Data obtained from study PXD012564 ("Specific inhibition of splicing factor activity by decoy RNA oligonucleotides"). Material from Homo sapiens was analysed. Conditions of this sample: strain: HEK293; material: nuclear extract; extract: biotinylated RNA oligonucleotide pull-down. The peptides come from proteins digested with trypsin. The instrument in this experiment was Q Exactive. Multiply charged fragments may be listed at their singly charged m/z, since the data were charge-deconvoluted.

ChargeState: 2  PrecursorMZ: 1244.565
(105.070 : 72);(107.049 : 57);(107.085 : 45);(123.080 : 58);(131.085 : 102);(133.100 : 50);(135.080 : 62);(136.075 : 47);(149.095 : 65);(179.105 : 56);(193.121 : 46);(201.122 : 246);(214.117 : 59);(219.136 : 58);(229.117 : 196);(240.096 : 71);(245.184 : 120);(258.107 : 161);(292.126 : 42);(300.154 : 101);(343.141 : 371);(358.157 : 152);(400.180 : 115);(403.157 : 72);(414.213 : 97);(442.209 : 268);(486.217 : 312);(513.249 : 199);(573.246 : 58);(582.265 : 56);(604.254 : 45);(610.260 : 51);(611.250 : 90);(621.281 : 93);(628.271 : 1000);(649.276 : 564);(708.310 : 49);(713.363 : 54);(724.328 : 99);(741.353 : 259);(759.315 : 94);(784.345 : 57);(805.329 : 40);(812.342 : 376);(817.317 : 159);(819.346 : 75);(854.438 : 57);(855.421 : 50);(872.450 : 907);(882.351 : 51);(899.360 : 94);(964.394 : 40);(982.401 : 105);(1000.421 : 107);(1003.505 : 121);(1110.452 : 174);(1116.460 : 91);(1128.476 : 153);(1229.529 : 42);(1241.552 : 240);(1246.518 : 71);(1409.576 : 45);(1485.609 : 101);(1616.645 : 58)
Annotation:
ion	m/z
y2 +LI	245.184
y8	872.450
y9 +M	1003.505
b2 +DI	229.117
b3 +E	358.157
b4 +Q	486.217
b5 +Y	649.276
b6 +Y	812.342
b7 +S	899.360
b8 +T	1000.421
b9 +Q	1128.476
b10 +I	1241.552
b12 +DE	1485.609
b13 +M	1616.645
y8-H2O	854.438
y8-NH3	855.421
y11-H2O	1229.529
b7-NH3	882.351
b8-H2O	982.401
b9-H2O	1110.452
a2	201.122
a5	621.281
a6	784.345
internal-NV	214.117
internal-EQ-H2O	240.096
internal-EQ	258.107
internal-QY	292.126
internal-ADL	300.154
internal-PMN	343.141
internal-NVAD	400.180
internal-PMNV	442.209
internal-PMNVA	513.249
internal-PMNVAD	628.271
Imm-Y	136.075
Rank 1: DIEQYYSTQIDEMPMNVADLI [0.99]
Modified residues: none
Elemental formula: C108H166N24O39S2
Calculated monoisotopic mass: 2487.1185 Da
Matched intensity: 75%
Cleavages seen: 12 of 20
Protein: Eukaryotic initiation factor 4A-III (EIF4A3, P38919)
Taxon: Homo sapiens
Neutral mass: 2487.115 Da